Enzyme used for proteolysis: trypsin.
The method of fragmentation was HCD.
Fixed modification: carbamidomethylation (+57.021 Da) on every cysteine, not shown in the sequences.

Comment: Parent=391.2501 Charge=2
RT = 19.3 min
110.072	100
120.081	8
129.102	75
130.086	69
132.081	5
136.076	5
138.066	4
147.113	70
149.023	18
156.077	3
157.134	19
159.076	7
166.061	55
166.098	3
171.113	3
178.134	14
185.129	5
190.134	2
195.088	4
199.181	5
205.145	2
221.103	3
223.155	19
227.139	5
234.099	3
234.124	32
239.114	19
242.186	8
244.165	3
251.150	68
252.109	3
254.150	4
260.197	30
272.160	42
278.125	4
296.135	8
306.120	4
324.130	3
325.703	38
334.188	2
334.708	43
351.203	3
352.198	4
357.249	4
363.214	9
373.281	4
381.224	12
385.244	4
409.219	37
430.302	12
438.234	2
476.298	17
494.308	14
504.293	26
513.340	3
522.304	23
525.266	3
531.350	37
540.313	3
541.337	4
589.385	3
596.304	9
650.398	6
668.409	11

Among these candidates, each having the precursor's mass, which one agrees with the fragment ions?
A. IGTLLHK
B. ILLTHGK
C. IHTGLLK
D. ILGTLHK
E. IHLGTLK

Choice C (IHTGLLK). Count the b and y ions that match: 6 for A, 3 for B, 11 for C, 4 for D and 7 for E.

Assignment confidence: 99%
Annotation:
110.072: H immonium
129.102: y1-H2O+
147.113: y1+
130.086: y1-NH3+
251.150: b2+
334.708: y6++
272.160: int. TGL
325.703: y6-H2O++
409.219: b4+
531.350: y5+
260.197: y2+
504.293: b5-H2O+
522.304: b5+
223.155: a2+
239.114: int. HT
494.308: a5+
430.302: y4+
381.224: a4+
668.409: y6+
242.186: y2-H2O+
296.135: int. HTG
159.076: int. TG
650.398: y6-H2O+
385.244: int. TGLL
373.281: y3+
352.198: b3+
254.150: int. TGL-H2O
278.125: int. HTG-H2O
221.103: int. HT-H2O
513.340: y5-H2O+
171.113: int. GL
334.188: b3-H2O+